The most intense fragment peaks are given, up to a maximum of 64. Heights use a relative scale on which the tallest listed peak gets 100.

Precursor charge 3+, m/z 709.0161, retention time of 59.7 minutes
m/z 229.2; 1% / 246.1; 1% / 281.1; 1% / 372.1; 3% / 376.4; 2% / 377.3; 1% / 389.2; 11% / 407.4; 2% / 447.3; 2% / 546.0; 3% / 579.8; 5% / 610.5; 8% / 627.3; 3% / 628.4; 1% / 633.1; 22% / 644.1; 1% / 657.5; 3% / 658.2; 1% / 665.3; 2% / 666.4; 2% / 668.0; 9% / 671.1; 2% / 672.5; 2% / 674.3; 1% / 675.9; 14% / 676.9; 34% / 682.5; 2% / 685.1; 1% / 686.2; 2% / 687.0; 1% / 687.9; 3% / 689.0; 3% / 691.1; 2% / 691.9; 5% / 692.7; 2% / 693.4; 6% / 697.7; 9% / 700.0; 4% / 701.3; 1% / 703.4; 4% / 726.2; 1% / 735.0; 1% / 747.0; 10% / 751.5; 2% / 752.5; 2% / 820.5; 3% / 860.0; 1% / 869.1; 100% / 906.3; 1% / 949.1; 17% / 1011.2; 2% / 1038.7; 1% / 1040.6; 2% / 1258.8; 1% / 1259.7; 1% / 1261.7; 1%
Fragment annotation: {"b3-NH3": 372.1, "b3": 389.2, "y7++": 546.0, "y13+++": 579.8, "y8++": 610.5, "b5 or y14+++": 633.1, "y4": 657.5, "y9++": 668.0, "y15+++": 671.1, "y11++": 747.0, "y12++": 820.5, "y13++": 869.1, "y14++": 949.1}
Hits:
1) NNC[+57.0215]PFSADENYRPLAK[+229.1629], 0.99
Elemental formula: C89[13C]4H142N25[15N]O29S | Theoretical neutral mass: 2124.0261 Da | Precursor mass error: +0.2 ppm | Explained intensity: 59% | Bond coverage: 9 of 15 | Source protein: Pericentriolar material 1 protein (PCM1, Q15154) | Position in protein: 955-970 | Observed mass: 2124.026 Da

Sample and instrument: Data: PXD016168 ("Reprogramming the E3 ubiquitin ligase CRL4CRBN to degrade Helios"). The biological source of the sample is Homo sapiens. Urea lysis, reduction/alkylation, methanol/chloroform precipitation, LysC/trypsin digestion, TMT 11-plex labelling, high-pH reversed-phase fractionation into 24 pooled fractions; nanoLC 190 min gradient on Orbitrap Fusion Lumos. Conditions of this sample: run type: fraction series; strain: Jurkat; material: cells; health: T-cell acute lymphoblastic leukemia cell line; time: 4 hours; tmt channels: vehicle (DMSO) x3, ALV1 1 µM, ALV2 1 µM; fraction: 17. Proteins were cut into peptides with trypsin. The mass spectrometer used was Orbitrap Fusion Lumos, with CID as the fragmentation method. Fragment m/z values are accurate only to about 0.5.